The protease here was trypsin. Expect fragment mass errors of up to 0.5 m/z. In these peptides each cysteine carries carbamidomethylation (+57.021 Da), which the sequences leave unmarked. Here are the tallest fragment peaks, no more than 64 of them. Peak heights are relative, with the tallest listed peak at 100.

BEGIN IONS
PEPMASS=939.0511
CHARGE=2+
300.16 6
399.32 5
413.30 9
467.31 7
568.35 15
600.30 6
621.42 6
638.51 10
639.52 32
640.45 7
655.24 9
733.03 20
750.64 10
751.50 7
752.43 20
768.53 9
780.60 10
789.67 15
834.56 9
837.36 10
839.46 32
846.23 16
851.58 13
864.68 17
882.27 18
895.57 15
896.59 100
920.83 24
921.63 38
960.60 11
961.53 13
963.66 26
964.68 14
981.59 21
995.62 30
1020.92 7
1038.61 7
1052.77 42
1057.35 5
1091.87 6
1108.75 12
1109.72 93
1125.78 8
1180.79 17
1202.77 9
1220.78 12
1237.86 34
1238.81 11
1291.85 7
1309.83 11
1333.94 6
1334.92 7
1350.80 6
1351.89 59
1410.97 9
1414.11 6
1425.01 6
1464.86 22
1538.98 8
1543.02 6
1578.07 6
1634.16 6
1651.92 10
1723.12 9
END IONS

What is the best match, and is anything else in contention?
SVLIINGAGGVGSIATQIAK[Label:13C(6)15N(2)] (prob. 99%)

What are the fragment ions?
  467.31 y4
  568.35 y5
  639.52 y6
  752.43 y7
  839.46 y8
  896.59 y9
  995.62 y10
  1052.77 y11
  1109.72 y12
  1180.79 y13
  1237.86 y14
  1351.89 y15
  1464.86 y16
  733.03 y16^2
  1578.07 y17
  789.67 y17^2
  846.23 y18^2
  895.57 y19^2
  300.16 b3
  413.30 b4
  768.53 b8
  981.59 b11
  1038.61 b12
  1125.78 b13
  1309.83 b15
  1410.97 b16
  1538.98 b17
  1651.92 b18
  1723.12 b19
  621.42 y6-H2O
  1091.87 y12-H2O
  1333.94 y15-H2O
  1334.92 y15-NH3
  780.60 y17-H2O^2
  750.64 b8-H2O
  864.68 b10-H2O
  963.66 b11-H2O
  1108.75 b13-NH3
  1291.85 b15-H2O
  1634.16 b18-H2O
  1220.78 b14-H2O or y14-NH3

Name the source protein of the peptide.
Zinc-type alcohol dehydrogenase-like protein SAV2186 (SAV2186, P63475), residues 151 to 170.

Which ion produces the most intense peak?
The peak at m/z 896.59 comes from y9, that is, the last 9 residues (GSIATQIAK), charge 1+.